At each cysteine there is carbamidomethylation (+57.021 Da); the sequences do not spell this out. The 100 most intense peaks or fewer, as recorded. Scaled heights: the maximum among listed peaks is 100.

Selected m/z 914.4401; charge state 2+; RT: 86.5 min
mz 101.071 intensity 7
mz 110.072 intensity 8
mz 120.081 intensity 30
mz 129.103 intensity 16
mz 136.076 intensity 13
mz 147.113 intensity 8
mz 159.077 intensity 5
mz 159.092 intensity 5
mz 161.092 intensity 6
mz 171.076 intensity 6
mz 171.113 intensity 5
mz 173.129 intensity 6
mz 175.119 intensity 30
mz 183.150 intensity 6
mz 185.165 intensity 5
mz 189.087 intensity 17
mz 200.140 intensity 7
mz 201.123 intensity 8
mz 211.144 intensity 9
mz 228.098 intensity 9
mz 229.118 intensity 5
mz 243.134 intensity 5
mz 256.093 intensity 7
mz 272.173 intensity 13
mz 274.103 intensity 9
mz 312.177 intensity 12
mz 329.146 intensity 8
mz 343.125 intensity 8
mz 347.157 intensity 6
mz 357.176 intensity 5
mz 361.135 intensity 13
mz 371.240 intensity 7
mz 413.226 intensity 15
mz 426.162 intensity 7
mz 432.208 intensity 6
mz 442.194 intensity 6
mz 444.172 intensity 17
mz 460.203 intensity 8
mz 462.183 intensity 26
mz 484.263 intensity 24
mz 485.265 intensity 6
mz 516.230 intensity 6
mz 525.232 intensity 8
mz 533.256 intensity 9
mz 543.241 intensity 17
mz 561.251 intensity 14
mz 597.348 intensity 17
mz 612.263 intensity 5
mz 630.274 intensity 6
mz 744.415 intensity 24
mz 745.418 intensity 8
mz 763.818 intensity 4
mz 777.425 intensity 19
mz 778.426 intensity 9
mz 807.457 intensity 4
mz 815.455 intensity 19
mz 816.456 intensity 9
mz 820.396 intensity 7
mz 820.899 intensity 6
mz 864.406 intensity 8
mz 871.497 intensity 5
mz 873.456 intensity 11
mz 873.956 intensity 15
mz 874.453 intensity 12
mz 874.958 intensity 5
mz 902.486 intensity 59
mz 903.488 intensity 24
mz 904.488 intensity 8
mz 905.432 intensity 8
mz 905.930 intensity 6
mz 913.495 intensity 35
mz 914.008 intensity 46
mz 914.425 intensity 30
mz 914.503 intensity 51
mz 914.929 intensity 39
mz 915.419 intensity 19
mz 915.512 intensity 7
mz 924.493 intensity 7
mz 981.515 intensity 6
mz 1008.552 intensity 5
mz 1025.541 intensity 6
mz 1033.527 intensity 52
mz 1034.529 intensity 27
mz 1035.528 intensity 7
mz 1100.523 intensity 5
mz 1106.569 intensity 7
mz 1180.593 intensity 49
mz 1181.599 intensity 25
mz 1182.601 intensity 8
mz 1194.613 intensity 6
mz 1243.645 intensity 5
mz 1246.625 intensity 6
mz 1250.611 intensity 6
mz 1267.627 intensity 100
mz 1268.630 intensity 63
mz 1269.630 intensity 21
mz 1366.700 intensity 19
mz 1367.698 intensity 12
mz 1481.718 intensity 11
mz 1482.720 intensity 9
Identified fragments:
- 175.119: y1 +R
- 312.177: y2 +H
- 413.226: y3 +T
- 484.263: y4 +A
- 597.348: y5 +L
- 744.415: y6 +F
- 815.455: y7 +A
- 902.486: y8 +S
- 1033.527: y9 +M
- 1180.593: y10 +F
- 1267.627: y11 +S
- 1366.700: y12 +V
- 1481.718: y13 +D
- 820.396: y15²⁺ +GT
- 189.087: b2 +TS
- 347.157: b4 +GT
- 462.183: b5 +D
- 561.251: b6 +V
- 1250.611: y11-NH3
- 171.076: b2-H2O
- 228.098: b3-H2O
- 329.146: b4-H2O
- 444.172: b5-H2O
- 543.241: b6-H2O
- 630.274: b7-H2O
- 161.092: a2
- 533.256: a6
- 905.432: p-H2O²⁺
- 159.077: GT internal
- 256.093: GTD-H2O internal
- 274.103: GTD internal
- 361.135: SGTD internal
- 110.072: immonium H
- 120.081: immonium F
- 485.265: y4+i
- 745.418: y6+i
- 816.456: y7+i
- 820.899: y15²⁺+i
- 903.488: y8+i
- 904.488: y8+2i
- 905.930: p-H2O²⁺+i
- 1034.529: y9+i
- 1035.528: y9+2i
- 1181.599: y10+i
- 1182.601: y10+2i
- 1268.630: y11+i
- 1269.630: y11+2i
- 1367.698: y12+i
- 1482.720: y13+i
Potential peptides:
1. TSGTDVSFMSAFLATHR: 0.99
Modified residues: none | Formula: C79H122N22O26S | Monoisotopic mass: 1826.8621 Da | Intensity explained: 62% | Bond coverage: 14 of 16 | Protein match: Ral guanine nucleotide dissociation stimulator-like 2 (RGL2, O15211) | Residues: 109-125

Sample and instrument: Sampled organism(s): Homo sapiens. Protease used: trypsin. Fragmentation | HCD.